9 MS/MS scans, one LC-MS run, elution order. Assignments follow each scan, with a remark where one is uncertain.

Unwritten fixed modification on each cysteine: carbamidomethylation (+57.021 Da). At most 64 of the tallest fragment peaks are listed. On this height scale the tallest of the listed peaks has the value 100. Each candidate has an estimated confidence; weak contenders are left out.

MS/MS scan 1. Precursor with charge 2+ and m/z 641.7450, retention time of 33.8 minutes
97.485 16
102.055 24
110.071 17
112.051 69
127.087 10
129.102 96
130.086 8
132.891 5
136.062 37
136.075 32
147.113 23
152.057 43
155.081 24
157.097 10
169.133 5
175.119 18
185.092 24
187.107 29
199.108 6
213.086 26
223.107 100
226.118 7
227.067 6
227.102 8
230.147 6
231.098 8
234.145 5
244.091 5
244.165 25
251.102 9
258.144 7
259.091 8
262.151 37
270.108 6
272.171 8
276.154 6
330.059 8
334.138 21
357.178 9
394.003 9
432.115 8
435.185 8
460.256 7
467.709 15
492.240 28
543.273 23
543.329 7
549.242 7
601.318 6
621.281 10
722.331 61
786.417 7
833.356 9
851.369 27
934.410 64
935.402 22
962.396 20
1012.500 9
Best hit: SYT(ph)ETETESR, high, 99%
Modified residues: phosphorylation on T3 | Intensity explained: 41% | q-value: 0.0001 | Neutral mass: 1281.475 Da | Order not shown by the fragments: S1-Y2, T7-E8
Fragment assignments:
97.485 16 unassigned
102.055 24 immonium E
110.071 17 unassigned
112.051 69 unassigned
127.087 10 unassigned
129.102 96 unassigned
130.086 8 unassigned
132.891 5 unassigned
136.062 37 unassigned
136.075 32 immonium Y
147.113 23 unassigned
152.057 43 unassigned
155.081 24 unassigned
157.097 10 unassigned
169.133 5 unassigned
175.119 18 y1
185.092 24 unassigned
187.107 29 unassigned
199.108 6 unassigned
213.086 26 unassigned
223.107 100 a2
226.118 7 unassigned
227.067 6 unassigned
227.102 8 unassigned
230.147 6 unassigned
231.098 8 unassigned
234.145 5 unassigned
244.091 5 unassigned
244.165 25 unassigned
251.102 9 b2
258.144 7 unassigned
259.091 8 unassigned
262.151 37 y2
270.108 6 unassigned
272.171 8 unassigned
276.154 6 unassigned
330.059 8 unassigned
334.138 21 b3-H3PO4
357.178 9 unassigned
394.003 9 unassigned
432.115 8 b3
435.185 8 unassigned
460.256 7 unassigned
467.709 15 y8-H3PO4²⁺
492.240 28 y4
543.273 23 unassigned
543.329 7 unassigned
549.242 7 y9-H3PO4²⁺
601.318 6 unassigned
621.281 10 y5
722.331 61 y6
786.417 7 unassigned
833.356 9 y7-H2O
851.369 27 y7
934.410 64 y8-H3PO4
935.402 22 unassigned
962.396 20 unassigned
1012.500 9 unassigned

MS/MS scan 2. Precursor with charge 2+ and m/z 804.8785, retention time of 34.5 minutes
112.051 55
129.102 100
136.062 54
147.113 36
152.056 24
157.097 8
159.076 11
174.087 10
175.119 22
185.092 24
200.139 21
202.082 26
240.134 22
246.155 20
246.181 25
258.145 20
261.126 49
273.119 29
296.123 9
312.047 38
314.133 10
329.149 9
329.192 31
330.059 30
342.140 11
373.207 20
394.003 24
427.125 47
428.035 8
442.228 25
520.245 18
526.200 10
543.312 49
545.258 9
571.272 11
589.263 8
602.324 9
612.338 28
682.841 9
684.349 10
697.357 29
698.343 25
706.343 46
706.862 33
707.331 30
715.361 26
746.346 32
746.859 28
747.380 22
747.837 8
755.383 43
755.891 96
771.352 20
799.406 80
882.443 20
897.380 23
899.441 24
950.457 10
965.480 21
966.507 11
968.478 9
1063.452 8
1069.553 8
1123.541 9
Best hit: SPEKEEAKS(ph)PAEVK, high, 98%
Modified residues: phosphorylation on S9 | Intensity explained: 29% | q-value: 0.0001 | Neutral mass: 1607.742 Da | Order not shown by the fragments: S1-P2, E6-A7, P10-E12
Fragment assignments:
112.051 55 unassigned
129.102 100 y1-H2O
136.062 54 unassigned
147.113 36 y1
152.056 24 unassigned
157.097 8 a2
159.076 11 unassigned
174.087 10 unassigned
175.119 22 unassigned
185.092 24 b2
200.139 21 unassigned
202.082 26 unassigned
240.134 22 unassigned
246.155 20 unassigned
246.181 25 y2
258.145 20 unassigned
261.126 49 unassigned
273.119 29 unassigned
296.123 9 b3-H2O
312.047 38 unassigned
314.133 10 b3
329.149 9 unassigned
329.192 31 unassigned
330.059 30 unassigned
342.140 11 unassigned
373.207 20 unassigned
394.003 24 unassigned
427.125 47 unassigned
428.035 8 unassigned
442.228 25 b4
520.245 18 unassigned
526.200 10 unassigned
543.312 49 y5
545.258 9 unassigned
571.272 11 b5
589.263 8 unassigned
602.324 9 unassigned
612.338 28 y6-H3PO4
682.841 9 b13-H3PO4²⁺
684.349 10 unassigned
697.357 29 unassigned
698.343 25 unassigned
706.343 46 unassigned
706.862 33 unassigned
707.331 30 unassigned
715.361 26 unassigned
746.346 32 unassigned
746.859 28 unassigned
747.380 22 unassigned
747.837 8 unassigned
755.383 43 unassigned
755.891 96 precursor-H3PO4²⁺
771.352 20 b7
799.406 80 unassigned
882.443 20 unassigned
897.380 23 unassigned
899.441 24 b8
950.457 10 unassigned
965.480 21 unassigned
966.507 11 unassigned
968.478 9 unassigned
1063.452 8 unassigned
1069.553 8 y10-H3PO4
1123.541 9 unassigned

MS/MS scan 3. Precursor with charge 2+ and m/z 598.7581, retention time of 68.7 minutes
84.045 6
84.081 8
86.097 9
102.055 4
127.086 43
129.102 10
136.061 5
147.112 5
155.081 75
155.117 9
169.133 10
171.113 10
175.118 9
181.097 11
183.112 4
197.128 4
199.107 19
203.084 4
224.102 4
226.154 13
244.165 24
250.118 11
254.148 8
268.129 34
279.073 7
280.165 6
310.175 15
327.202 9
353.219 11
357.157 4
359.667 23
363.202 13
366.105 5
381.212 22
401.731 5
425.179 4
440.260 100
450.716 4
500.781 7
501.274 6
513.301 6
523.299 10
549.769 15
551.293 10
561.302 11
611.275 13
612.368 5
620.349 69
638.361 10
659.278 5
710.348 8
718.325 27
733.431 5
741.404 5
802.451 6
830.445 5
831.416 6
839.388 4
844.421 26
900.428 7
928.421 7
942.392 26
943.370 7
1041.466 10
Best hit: TPS(ph)LPT(ph)PPAR, medium, 75%; alternatively T(ph)PSLPT(ph)PPAR, very low, 20%
Species: Macaca mulatta | Neutral mass: 1195.502 Da
Fragment assignments for the leading candidate:
84.045 6 unassigned
84.081 8 unassigned
86.097 9 immonium L/I
102.055 4 unassigned
127.086 43 unassigned
129.102 10 unassigned
136.061 5 unassigned
147.112 5 unassigned
155.081 75 unassigned
155.117 9 unassigned
169.133 10 unassigned
171.113 10 a2
175.118 9 y1
181.097 11 b2-H2O
183.112 4 unassigned
197.128 4 unassigned
199.107 19 b2
203.084 4 unassigned
224.102 4 unassigned
226.154 13 unassigned
244.165 24 unassigned
250.118 11 unassigned
254.148 8 unassigned
268.129 34 b3-H3PO4
279.073 7 PT(ph) internal
280.165 6 unassigned
310.175 15 unassigned
327.202 9 unassigned
353.219 11 unassigned
357.157 4 unassigned
359.667 23 y6²⁺
363.202 13 unassigned
366.105 5 b3
381.212 22 b4-H3PO4
401.731 5 unassigned
425.179 4 unassigned
440.260 100 y4
450.716 4 y8-H3PO4²⁺
500.781 7 unassigned
501.274 6 unassigned
513.301 6 unassigned
523.299 10 y5-H3PO4
549.769 15 precursor-H3PO4²⁺
551.293 10 unassigned
561.302 11 unassigned
611.275 13 unassigned
612.368 5 unassigned
620.349 69 y6-H3PO4
638.361 10 unassigned
659.278 5 b6-H3PO4
710.348 8 unassigned
718.325 27 y6
733.431 5 y7-H3PO4
741.404 5 unassigned
802.451 6 unassigned
830.445 5 unassigned
831.416 6 y7
839.388 4 unassigned
844.421 26 unassigned
900.428 7 y8-H3PO4
928.421 7 unassigned
942.392 26 unassigned
943.370 7 unassigned
1041.466 10 unassigned

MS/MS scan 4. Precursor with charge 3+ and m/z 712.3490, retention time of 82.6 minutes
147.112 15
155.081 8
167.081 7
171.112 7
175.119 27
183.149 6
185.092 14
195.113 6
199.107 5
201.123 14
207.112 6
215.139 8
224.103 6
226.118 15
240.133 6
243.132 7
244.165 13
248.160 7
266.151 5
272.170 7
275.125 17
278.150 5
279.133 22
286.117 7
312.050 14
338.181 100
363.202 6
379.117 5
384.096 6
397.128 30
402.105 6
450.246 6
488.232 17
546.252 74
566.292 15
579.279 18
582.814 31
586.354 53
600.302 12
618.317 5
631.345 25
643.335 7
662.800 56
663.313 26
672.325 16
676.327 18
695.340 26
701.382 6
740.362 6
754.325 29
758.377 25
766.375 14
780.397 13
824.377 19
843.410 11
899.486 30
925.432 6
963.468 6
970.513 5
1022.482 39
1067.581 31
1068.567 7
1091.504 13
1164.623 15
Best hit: GTS(ph)PVGPPTPPPAPTDPQLTK, low, 40%; alternatively GTSPVGPPT(ph)PPPAPTDPQLTK, low, 40%; alternatively GT(ph)SPVGPPTPPPAPTDPQLTK, very low, 5%
Neutral mass: 2134.025 Da
Fragment assignments for the leading candidate:
147.112 15 y1
155.081 8 unassigned
167.081 7 unassigned
171.112 7 unassigned
175.119 27 unassigned
183.149 6 unassigned
185.092 14 unassigned
195.113 6 unassigned
199.107 5 unassigned
201.123 14 unassigned
207.112 6 unassigned
215.139 8 unassigned
224.103 6 unassigned
226.118 15 unassigned
240.133 6 unassigned
243.132 7 unassigned
244.165 13 unassigned
248.160 7 y2
266.151 5 PPA internal
272.170 7 unassigned
275.125 17 unassigned
278.150 5 unassigned
279.133 22 unassigned
286.117 7 unassigned
312.050 14 unassigned
338.181 100 unassigned
363.202 6 PPPA internal
379.117 5 unassigned
384.096 6 unassigned
397.128 30 unassigned
402.105 6 unassigned
450.246 6 y8²⁺
488.232 17 unassigned
546.252 74 unassigned
566.292 15 unassigned
579.279 18 PPAPTD internal
582.814 31 y11²⁺
586.354 53 y5
600.302 12 unassigned
618.317 5 unassigned
631.345 25 y12²⁺
643.335 7 unassigned
662.800 56 unassigned
663.313 26 unassigned
672.325 16 unassigned
676.327 18 unassigned
695.340 26 unassigned
701.382 6 y6
740.362 6 unassigned
754.325 29 unassigned
758.377 25 unassigned
766.375 14 unassigned
780.397 13 unassigned
824.377 19 unassigned
843.410 11 unassigned
899.486 30 y8
925.432 6 unassigned
963.468 6 unassigned
970.513 5 y9
1022.482 39 unassigned
1067.581 31 y10
1068.567 7 unassigned
1091.504 13 unassigned
1164.623 15 y11

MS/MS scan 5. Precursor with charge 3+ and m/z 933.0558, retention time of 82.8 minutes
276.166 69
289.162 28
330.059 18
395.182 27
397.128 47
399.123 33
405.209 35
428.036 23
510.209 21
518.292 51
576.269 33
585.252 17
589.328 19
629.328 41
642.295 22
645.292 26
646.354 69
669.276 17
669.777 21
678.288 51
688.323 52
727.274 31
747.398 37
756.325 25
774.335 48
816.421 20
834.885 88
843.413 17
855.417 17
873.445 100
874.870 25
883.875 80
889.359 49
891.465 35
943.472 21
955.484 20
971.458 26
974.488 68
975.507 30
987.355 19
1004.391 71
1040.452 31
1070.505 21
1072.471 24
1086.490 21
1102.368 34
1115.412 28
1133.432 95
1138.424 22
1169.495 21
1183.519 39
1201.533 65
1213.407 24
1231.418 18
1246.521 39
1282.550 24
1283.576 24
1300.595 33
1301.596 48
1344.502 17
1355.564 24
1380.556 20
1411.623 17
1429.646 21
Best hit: SDISERPSVDDVES(ph)ETGS(ph)TGALETR, fairly high, 90%; alternatively SDISERPSVDDVES(ph)ET(ph)GSTGALETR, very low, 5%
Modified residues: phosphorylation on S14 and phosphorylation on S18 | Intensity explained: 40% | Neutral mass: 2796.146 Da | Order not shown by the fragments: D2-R6, P7-D10, S14-E15, T16-S18, T24-R25
Fragment assignments for the leading candidate:
276.166 69 y2
289.162 28 unassigned
330.059 18 unassigned
395.182 27 unassigned
397.128 47 unassigned
399.123 33 unassigned
405.209 35 y3
428.036 23 unassigned
510.209 21 unassigned
518.292 51 y4
576.269 33 unassigned
585.252 17 unassigned
589.328 19 y5
629.328 41 y6-NH3
642.295 22 b12-NH3²⁺
645.292 26 unassigned
646.354 69 y6
669.276 17 unassigned
669.777 21 unassigned
678.288 51 unassigned
688.323 52 b6
727.274 31 unassigned
747.398 37 y7
756.325 25 unassigned
774.335 48 unassigned
816.421 20 y8-H3PO4
834.885 88 unassigned
843.413 17 unassigned
855.417 17 unassigned
873.445 100 y9-H3PO4
874.870 25 unassigned
883.875 80 unassigned
889.359 49 unassigned
891.465 35 unassigned
943.472 21 unassigned
955.484 20 unassigned
971.458 26 unassigned
974.488 68 y10-H3PO4
975.507 30 unassigned
987.355 19 unassigned
1004.391 71 unassigned
1040.452 31 unassigned
1070.505 21 unassigned
1072.471 24 y10
1086.490 21 b10
1102.368 34 unassigned
1115.412 28 unassigned
1133.432 95 unassigned
1138.424 22 unassigned
1169.495 21 unassigned
1183.519 39 b11-H2O
1201.533 65 b11
1213.407 24 unassigned
1231.418 18 unassigned
1246.521 39 unassigned
1282.550 24 unassigned
1283.576 24 b12-NH3
1300.595 33 b12
1301.596 48 b12 13C
1344.502 17 unassigned
1355.564 24 y24²⁺
1380.556 20 unassigned
1411.623 17 b13-H2O
1429.646 21 b13

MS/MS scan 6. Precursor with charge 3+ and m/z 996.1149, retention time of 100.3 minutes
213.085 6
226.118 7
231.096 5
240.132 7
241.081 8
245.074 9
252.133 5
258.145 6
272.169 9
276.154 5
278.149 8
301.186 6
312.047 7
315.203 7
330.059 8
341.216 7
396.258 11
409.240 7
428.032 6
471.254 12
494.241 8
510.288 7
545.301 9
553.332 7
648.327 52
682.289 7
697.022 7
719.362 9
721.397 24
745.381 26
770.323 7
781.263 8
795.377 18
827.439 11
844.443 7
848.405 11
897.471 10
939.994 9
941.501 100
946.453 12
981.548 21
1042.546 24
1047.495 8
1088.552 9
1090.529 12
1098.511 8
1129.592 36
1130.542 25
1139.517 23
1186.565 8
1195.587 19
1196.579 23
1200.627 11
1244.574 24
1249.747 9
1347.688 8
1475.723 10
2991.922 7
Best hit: MAPTPIPTRS(ph)PS(ph)DSSTASTPVAEQIER, very low, 35%; alternatively MAPTPIPT(ph)RS(ph)PSDSSTASTPVAEQIER, very low, 25%; alternatively MAPTPIPTRS(ph)PSDS(ph)STASTPVAEQIER, very low, 5%; alternatively MAPTPIPTRS(ph)PSDSS(ph)TASTPVAEQIER, very low, 5%
Neutral mass: 2985.323 Da
Fragment assignments for the leading candidate:
213.085 6 unassigned
226.118 7 unassigned
231.096 5 unassigned
240.132 7 unassigned
241.081 8 unassigned
245.074 9 unassigned
252.133 5 unassigned
258.145 6 unassigned
272.169 9 unassigned
276.154 5 unassigned
278.149 8 unassigned
301.186 6 unassigned
312.047 7 unassigned
315.203 7 unassigned
330.059 8 unassigned
341.216 7 unassigned
396.258 11 unassigned
409.240 7 PTPI internal
428.032 6 unassigned
471.254 12 y8²⁺
494.241 8 unassigned
510.288 7 unassigned
545.301 9 y4
553.332 7 unassigned
648.327 52 unassigned
682.289 7 unassigned
697.022 7 unassigned
719.362 9 unassigned
721.397 24 unassigned
745.381 26 y6
770.323 7 unassigned
781.263 8 unassigned
795.377 18 unassigned
827.439 11 unassigned
844.443 7 y7
848.405 11 unassigned
897.471 10 unassigned
939.994 9 unassigned
941.501 100 y8
946.453 12 unassigned
981.548 21 unassigned
1042.546 24 y9
1047.495 8 unassigned
1088.552 9 unassigned
1090.529 12 unassigned
1098.511 8 unassigned
1129.592 36 y10
1130.542 25 unassigned
1139.517 23 y21-H3PO4²⁺
1186.565 8 unassigned
1195.587 19 unassigned
1196.579 23 unassigned
1200.627 11 y11
1244.574 24 y23-H3PO4²⁺
1249.747 9 unassigned
1347.688 8 unassigned
1475.723 10 y14
2991.922 7 unassigned

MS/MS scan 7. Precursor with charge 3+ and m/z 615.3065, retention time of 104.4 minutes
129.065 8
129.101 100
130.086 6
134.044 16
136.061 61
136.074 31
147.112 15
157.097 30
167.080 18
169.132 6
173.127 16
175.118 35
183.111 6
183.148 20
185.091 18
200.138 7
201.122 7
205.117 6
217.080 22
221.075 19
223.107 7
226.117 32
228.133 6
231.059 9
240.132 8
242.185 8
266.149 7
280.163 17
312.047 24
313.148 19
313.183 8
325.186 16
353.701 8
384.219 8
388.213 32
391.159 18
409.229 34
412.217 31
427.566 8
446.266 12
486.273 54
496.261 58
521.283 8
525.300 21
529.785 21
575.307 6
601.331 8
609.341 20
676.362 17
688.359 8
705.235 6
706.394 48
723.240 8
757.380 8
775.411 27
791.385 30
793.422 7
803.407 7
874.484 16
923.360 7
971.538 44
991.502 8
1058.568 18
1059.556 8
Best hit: SPQVLYSPVS(ph)PLSPHR, high, 99%
Modified residues: phosphorylation on S10 | Intensity explained: 58% | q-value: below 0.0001 | Neutral mass: 1842.898 Da | Order not shown by the fragments: S1-P2, S7-S10, P14-H15
Fragment assignments:
129.065 8 unassigned
129.101 100 unassigned
130.086 6 unassigned
134.044 16 unassigned
136.061 61 unassigned
136.074 31 immonium Y
147.112 15 unassigned
157.097 30 a2
167.080 18 b2-H2O
169.132 6 unassigned
173.127 16 LS-CO internal
175.118 35 y1
183.111 6 LS-H2O internal
183.148 20 unassigned
185.091 18 b2
200.138 7 QV-CO internal
201.122 7 LS internal
205.117 6 y3²⁺
217.080 22 unassigned
221.075 19 unassigned
223.107 7 unassigned
226.117 32 PQ internal
228.133 6 QV internal
231.059 9 unassigned
240.132 8 unassigned
242.185 8 unassigned
266.149 7 unassigned
280.163 17 unassigned
312.047 24 unassigned
313.148 19 b3
313.183 8 unassigned
325.186 16 PQV internal
353.701 8 y6²⁺
384.219 8 a4
388.213 32 y7-H3PO4²⁺
391.159 18 unassigned
409.229 34 y3
412.217 31 b4
427.566 8 unassigned
446.266 12 unassigned
486.273 54 y9-H3PO4²⁺
496.261 58 y4
521.283 8 unassigned
525.300 21 b5
529.785 21 y10-H3PO4²⁺
575.307 6 unassigned
601.331 8 PQVLY internal
609.341 20 y5
676.362 17 unassigned
688.359 8 b6
705.235 6 unassigned
706.394 48 y6
723.240 8 unassigned
757.380 8 b7-H2O
775.411 27 y7-H3PO4
791.385 30 unassigned
793.422 7 unassigned
803.407 7 unassigned
874.484 16 y8-H3PO4
923.360 7 unassigned
971.538 44 y9-H3PO4
991.502 8 unassigned
1058.568 18 y10-H3PO4
1059.556 8 unassigned

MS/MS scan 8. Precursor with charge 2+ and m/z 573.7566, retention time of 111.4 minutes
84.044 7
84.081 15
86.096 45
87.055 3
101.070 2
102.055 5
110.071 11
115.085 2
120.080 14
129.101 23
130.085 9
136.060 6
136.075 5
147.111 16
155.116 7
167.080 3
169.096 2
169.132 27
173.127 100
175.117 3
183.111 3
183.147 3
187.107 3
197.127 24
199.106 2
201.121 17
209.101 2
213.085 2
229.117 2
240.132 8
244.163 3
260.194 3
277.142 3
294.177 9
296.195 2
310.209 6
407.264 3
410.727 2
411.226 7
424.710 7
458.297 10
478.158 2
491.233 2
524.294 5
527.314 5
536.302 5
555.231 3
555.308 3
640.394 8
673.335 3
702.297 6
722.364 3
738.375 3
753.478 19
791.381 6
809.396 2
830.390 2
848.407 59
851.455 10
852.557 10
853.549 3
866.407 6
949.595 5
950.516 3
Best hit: SLGS(ph)ADELFK, fairly high, 90%; alternatively S(ph)LGSADELFK, very low, 10%
Modified residues: phosphorylation on S4 | Intensity explained: 59% | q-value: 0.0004 | Neutral mass: 1145.499 Da | Order not shown by the fragments: S1-L2, G3-S4, A5-D6
Fragment assignments for the leading candidate:
84.044 7 immonium E-H2O
84.081 15 immonium K-NH3
86.096 45 immonium L/I
87.055 3 unassigned
101.070 2 unassigned
102.055 5 immonium E
110.071 11 unassigned
115.085 2 unassigned
120.080 14 immonium F
129.101 23 y1-H2O
130.085 9 y1-NH3
136.060 6 unassigned
136.075 5 unassigned
147.111 16 y1
155.116 7 unassigned
167.080 3 unassigned
169.096 2 unassigned
169.132 27 unassigned
173.127 100 a2
175.117 3 unassigned
183.111 3 b2-H2O
183.147 3 unassigned
187.107 3 unassigned
197.127 24 unassigned
199.106 2 unassigned
201.121 17 b2
209.101 2 unassigned
213.085 2 unassigned
229.117 2 unassigned
240.132 8 b3-H2O
244.163 3 unassigned
260.194 3 unassigned
277.142 3 unassigned
294.177 9 y2
296.195 2 unassigned
310.209 6 unassigned
407.264 3 y3
410.727 2 unassigned
411.226 7 unassigned
424.710 7 y8-H3PO4²⁺
458.297 10 unassigned
478.158 2 unassigned
491.233 2 unassigned
524.294 5 unassigned
527.314 5 unassigned
536.302 5 y4
555.231 3 unassigned
555.308 3 unassigned
640.394 8 unassigned
673.335 3 unassigned
702.297 6 unassigned
722.364 3 y6
738.375 3 unassigned
753.478 19 unassigned
791.381 6 y7-H3PO4
809.396 2 unassigned
830.390 2 unassigned
848.407 59 y8-H3PO4
851.455 10 unassigned
852.557 10 unassigned
853.549 3 unassigned
866.407 6 unassigned
949.595 5 unassigned
950.516 3 unassigned

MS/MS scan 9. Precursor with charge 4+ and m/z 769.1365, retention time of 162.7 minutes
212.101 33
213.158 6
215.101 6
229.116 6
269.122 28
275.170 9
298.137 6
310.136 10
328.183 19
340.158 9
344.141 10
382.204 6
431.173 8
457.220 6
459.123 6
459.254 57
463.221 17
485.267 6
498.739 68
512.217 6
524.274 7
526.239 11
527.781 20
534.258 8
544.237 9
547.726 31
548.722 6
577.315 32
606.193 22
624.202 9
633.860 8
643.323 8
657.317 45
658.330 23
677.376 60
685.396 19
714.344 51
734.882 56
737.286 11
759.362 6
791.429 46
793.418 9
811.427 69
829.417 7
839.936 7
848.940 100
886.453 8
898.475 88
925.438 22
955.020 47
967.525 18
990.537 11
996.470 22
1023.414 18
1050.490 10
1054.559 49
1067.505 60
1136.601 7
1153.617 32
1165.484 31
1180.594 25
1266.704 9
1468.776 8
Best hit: T(ph)PESFLGPNAALVDLDSLVSRPGPTPSGAK, fairly high, 90%; alternatively TPES(ph)FLGPNAALVDLDSLVSRPGPTPSGAK, very low, 5%
Modified residues: phosphorylation on T1 | Intensity explained: 79% | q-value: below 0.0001 | Neutral mass: 3072.517 Da | Order not shown by the fragments: T1-N9, P22-T25, P26-S27, G28-K30
Fragment assignments for the leading candidate:
212.101 33 PN internal
213.158 6 LV internal
215.101 6 VD internal
229.116 6 DL internal
269.122 28 GPN internal
275.170 9 y3
298.137 6 unassigned
310.136 10 b3-H3PO4
328.183 19 LVD internal
340.158 9 GPNA internal
344.141 10 DLD internal
382.204 6 LGPN internal
431.173 8 DLDS internal
457.220 6 unassigned
459.123 6 unassigned
459.254 57 y5
463.221 17 unassigned
485.267 6 unassigned
498.739 68 unassigned
512.217 6 unassigned
524.274 7 unassigned
526.239 11 unassigned
527.781 20 y11²⁺
534.258 8 unassigned
544.237 9 b5-H3PO4
547.726 31 unassigned
548.722 6 unassigned
577.315 32 y12²⁺
606.193 22 unassigned
624.202 9 b5-H2O
633.860 8 y13²⁺
643.323 8 unassigned
657.317 45 b6-H3PO4
658.330 23 unassigned
677.376 60 y14²⁺
685.396 19 unassigned
714.344 51 b7-H3PO4
734.882 56 y15²⁺
737.286 11 b6-H2O
759.362 6 unassigned
791.429 46 y16²⁺
793.418 9 y9-H2O
811.427 69 y9
829.417 7 unassigned
839.936 7 y17-H2O²⁺
848.940 100 y17²⁺
886.453 8 unassigned
898.475 88 y18²⁺
925.438 22 b9-H3PO4
955.020 47 y19²⁺
967.525 18 y10
990.537 11 y20²⁺
996.470 22 b10-H3PO4
1023.414 18 b9
1050.490 10 unassigned
1054.559 49 y11
1067.505 60 b11-H3PO4
1136.601 7 y12-NH3
1153.617 32 y12
1165.484 31 b11
1180.594 25 unassigned
1266.704 9 y13
1468.776 8 y15

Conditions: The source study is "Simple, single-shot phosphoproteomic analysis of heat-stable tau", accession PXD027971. The study's record names Macaca mulatta and Rattus norvegicus. Sample details: material: dorsolateral prefrontal cortex; time: 25.3 years of age; age group: aged; extract: heat-stable fraction, TiO2 phosphopeptide enrichment. Protein cleavage by trypsin. Measurements were performed with Q Exactive as the instrument.